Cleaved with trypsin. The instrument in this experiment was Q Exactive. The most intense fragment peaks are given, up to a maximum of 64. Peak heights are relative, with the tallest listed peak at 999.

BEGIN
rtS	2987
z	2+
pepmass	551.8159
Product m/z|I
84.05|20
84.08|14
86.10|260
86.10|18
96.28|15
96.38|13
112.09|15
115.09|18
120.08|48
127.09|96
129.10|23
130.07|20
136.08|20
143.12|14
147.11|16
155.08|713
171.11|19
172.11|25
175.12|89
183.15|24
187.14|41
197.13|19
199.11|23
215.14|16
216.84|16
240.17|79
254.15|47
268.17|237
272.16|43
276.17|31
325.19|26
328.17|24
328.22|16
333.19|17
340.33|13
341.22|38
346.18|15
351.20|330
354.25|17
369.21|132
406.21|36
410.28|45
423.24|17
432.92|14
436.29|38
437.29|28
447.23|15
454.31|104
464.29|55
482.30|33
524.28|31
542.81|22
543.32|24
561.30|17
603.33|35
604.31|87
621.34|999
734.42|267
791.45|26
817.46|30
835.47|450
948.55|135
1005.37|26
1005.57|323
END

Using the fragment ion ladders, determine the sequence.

Precursor m/z 551.8159 at 2+ works out to 1101.617 Da neutral mass.

y fragments, read from the C-terminus, starting with one water and one proton (19.018):
y1 175.12: +156.10 = R
y2 276.17: +101.05 = T
y3 423.24: +147.07 = F
y4 524.28: +101.04 = T
y5 621.34: +97.06 = P
y6 734.42: +113.08 = L/I
y7 835.47: +101.05 = T
y8 948.55: +113.08 = L/I
y9 1005.57: +57.02 = G
MH+ exceeds the last y ion by 97.05, corresponding to P

b series | from N-terminus | start H+ (1.007):
b2 155.08: +154.07 = a gap, perhaps G + P
b3 268.17: +113.09 = L/I
b4 369.21: +101.04 = T
b5 482.30: +113.09 = L/I

The match is PGLTLPTFTR (calculated mass 1101.618 Da). The ladders do not distinguish L from I.

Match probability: 99%
Annotation:
86.10 imm(L/I)
112.09 imm(R-NH3)
120.08 imm(F)
127.09 a2
143.12 int(GL-CO)
155.08 b2
171.11 int(GL)
175.12 y1
187.14 int(LT-CO)
197.13 int(LT-H2O)
199.11 int(PT)
215.14 int(LT)
240.17 a3
254.15 int(GLT-H2O)
268.17 b3
272.16 int(GLT)
276.17 y2
328.17 int(PTF-H2O)
328.22 int(LTL)
341.22 a4
346.18 int(PTF)
351.20 b4-H2O
369.21 b4
406.21 y3-NH3
423.24 y3
447.23 int(PTFT)
454.31 a5
464.29 b5-H2O
482.30 b5
524.28 y4
542.81 prec-H2O(2+)
603.33 y5-H2O
604.31 y5-NH3
621.34 y5
734.42 y6
817.46 y7-H2O
835.47 y7
948.55 y8
1005.57 y9